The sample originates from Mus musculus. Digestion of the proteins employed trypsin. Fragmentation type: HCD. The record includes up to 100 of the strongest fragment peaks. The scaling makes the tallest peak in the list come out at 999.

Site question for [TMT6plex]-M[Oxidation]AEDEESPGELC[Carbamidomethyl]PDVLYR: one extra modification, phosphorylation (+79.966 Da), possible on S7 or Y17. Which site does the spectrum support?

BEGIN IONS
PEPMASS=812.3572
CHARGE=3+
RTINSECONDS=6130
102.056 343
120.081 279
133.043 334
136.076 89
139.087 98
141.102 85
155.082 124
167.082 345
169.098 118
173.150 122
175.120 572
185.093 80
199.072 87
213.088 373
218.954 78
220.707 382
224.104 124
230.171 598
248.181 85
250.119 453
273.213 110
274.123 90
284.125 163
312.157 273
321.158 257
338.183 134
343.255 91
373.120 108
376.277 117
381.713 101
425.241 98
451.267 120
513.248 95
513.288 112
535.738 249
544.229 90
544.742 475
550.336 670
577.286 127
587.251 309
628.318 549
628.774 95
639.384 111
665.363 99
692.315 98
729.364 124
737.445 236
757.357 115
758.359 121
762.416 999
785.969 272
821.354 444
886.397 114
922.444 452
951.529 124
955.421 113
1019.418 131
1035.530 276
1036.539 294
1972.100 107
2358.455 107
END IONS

S7 is the modified position, so the peptide reads [TMT6plex]-M[Oxidation]AEDEES[Phospho]PGELC[Carbamidomethyl]PDVLYR. Take y4 at 550.336, y6 at 762.416 and y7 at 922.444: this evidence fits S7 and not Y17.

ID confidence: 99%
What each peak is: y1 175.12; y2 338.18; y3 451.27; y4 550.34; y5 665.36; y6 762.42; y6++ 381.71; y7 922.44; y8 1035.53; b3 577.29; b4 692.32; b5 821.35; y2-NH3 321.16; b3-CH4SO 513.29; b4-CH4SO 628.32; b5-CH4SO 757.36; b6-CH4SO 886.40; b7-H3PO4 1019.42; int PGE 284.13; int PDV 312.16; int C[Carbamidomethyl]PD 373.12; int PDVL 425.24; E immonium 102.06; C(cam) immonium 133.04; Y immonium 136.08; tag ion 230.17; y8 isotope 1036.54